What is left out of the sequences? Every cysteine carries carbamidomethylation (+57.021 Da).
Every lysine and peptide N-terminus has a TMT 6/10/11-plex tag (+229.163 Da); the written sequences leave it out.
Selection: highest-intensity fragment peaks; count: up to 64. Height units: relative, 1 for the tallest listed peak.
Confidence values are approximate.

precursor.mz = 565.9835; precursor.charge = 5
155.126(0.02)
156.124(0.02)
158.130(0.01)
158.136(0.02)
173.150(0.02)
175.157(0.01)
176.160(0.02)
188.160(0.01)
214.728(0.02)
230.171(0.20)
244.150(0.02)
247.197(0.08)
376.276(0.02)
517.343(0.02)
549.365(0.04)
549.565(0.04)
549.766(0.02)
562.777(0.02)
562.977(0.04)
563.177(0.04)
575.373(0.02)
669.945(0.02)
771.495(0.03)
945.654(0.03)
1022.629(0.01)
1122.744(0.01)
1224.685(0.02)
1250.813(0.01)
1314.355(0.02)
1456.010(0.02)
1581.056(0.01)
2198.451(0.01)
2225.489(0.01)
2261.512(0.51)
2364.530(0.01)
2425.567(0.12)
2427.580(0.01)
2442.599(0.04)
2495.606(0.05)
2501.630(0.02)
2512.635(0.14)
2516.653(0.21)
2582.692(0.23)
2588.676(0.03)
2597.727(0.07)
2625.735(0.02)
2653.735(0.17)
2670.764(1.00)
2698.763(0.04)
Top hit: ATKSPAKPKAVKPK (55%)
Observed mass: 2824.881 Da
Assignments: 230.171 is tag ion | 376.276 is y1

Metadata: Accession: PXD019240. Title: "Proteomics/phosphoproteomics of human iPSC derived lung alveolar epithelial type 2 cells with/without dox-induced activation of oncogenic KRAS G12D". organism=Homo sapiens. Sample conditions: strain: iPSC line with NKX2-1 GFP and SFTPC tdTomato reporters; material: iPSC-derived alveolar epithelial type 2 cells; genotype: doxycycline-inducible KRAS G12D in AAVS1; extract: phosphopeptide enrichment; tmt mix: doxycycline vs vehicle. For digestion, trypsin was used. The instrument used was Q Exactive HF-X. These are deconvoluted peaks, so an ion of higher charge, the precursor included, can appear at its 1+ m/z.